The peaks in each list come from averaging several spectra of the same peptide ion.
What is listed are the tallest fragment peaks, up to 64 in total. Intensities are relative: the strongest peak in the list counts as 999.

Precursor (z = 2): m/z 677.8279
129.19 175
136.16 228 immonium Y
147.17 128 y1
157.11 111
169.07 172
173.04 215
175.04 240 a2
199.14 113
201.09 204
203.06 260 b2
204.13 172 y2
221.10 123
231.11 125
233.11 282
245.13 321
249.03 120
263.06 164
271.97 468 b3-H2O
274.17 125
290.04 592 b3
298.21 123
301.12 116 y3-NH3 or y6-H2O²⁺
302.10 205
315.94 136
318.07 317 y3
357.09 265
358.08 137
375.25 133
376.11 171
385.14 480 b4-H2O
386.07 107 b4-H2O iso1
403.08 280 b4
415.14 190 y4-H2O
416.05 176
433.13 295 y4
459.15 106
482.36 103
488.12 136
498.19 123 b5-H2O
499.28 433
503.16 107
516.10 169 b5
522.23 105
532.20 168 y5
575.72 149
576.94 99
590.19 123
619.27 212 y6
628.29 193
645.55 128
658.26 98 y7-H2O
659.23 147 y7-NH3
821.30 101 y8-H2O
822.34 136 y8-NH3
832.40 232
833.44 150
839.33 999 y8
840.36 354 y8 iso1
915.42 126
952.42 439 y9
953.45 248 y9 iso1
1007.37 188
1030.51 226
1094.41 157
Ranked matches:
* SDSLLYGSVDNGK | almost certain
Calculated mass: 1353.6412 Da
Backbone bonds with an ion: 10 of 12

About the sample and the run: The biological material was derived from Zea mays. Peptides were fragmented with HCD. Fragments were measured at unit resolution, so match them within 0.5 m/z.